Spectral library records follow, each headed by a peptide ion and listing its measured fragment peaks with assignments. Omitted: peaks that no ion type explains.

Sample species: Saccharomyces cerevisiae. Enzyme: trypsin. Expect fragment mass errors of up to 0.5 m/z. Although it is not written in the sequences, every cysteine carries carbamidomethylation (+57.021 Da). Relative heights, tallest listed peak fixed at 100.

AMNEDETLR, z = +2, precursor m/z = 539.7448
    299.16/5.0% = b3-H2O
    317.17/3.4% = b3
    389.29/11.4% = y3
    390.30/2.6% = y3 isotope
    500.32/5.3% = y4-H2O
    504.27/12.5% = y8^2
    518.33/32.4% = y4
    519.33/9.0% = y4 isotope
    633.36/54.5% = y5
    634.36/21.0% = y5 isotope
    744.38/4.5% = y6-H2O
    762.40/50.8% = y6
    763.40/14.8% = y6 isotope
    858.42/3.2% = y7-H2O
    859.42/17.7% = y7-NH3
    860.42/7.0% = y7-NH3 isotope
    876.44/100.0% = y7
    877.44/41.5% = y7 isotope
    887.41/4.5% = b8-NH3
Conf.: firm